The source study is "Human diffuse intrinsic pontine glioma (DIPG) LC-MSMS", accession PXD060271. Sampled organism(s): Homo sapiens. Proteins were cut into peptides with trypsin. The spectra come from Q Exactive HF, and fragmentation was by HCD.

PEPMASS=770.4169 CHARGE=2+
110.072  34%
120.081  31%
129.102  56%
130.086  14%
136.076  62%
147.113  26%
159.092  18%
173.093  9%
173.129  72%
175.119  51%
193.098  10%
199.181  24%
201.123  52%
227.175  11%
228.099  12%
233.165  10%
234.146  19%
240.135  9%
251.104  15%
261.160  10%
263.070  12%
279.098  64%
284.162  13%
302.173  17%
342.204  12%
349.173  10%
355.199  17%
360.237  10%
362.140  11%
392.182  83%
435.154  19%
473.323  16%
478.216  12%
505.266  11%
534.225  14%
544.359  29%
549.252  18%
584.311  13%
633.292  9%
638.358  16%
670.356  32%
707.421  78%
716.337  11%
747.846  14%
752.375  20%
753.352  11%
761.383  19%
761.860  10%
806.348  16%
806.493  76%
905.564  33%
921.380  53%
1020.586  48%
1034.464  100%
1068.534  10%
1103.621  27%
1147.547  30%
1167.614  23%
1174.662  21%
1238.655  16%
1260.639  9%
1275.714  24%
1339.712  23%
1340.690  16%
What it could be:
- TVTAM(+15.99)DVVYALK(+57.02)R, probability 90%
Mods: oxidation on M5 and carbamidomethylation on K12
Formula: C67H114N18O21S
Monoisotopic mass: 1538.8127 Da
Mass error: +4.3 ppm
Share of listed intensity explained: 50%
Backbone bonds with an ion: 11 of 12
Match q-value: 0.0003
Protein: Histone H4 (H4C1, P62805)
Position in protein: 81-93
Organism: Homo sapiens
Measured neutral mass: 1538.819 Da
Identified fragments:
707.421,y5
806.493,y6
173.129,a2
136.076,immonium Y
201.123,b2
175.119,y1
1020.586,y8
905.564,y7
670.356,y11²⁺
544.359,y4
1103.621,y9-CH4SO
1275.714,y11-CH4SO
1339.712,y11
1167.614,y9
1174.662,y10-CH4SO
435.154,int(TAM(+15.99)D)
355.199,b4-H2O
302.173,b3
1238.655,y10
473.323,y3
638.358,y11-CH4SO²⁺
584.311,y9²⁺
284.162,b3-H2O
263.070,int(M(+15.99)D)
362.140,int(M(+15.99)DV)
716.337,b7-H2O
360.237,y2
173.093,int(TA)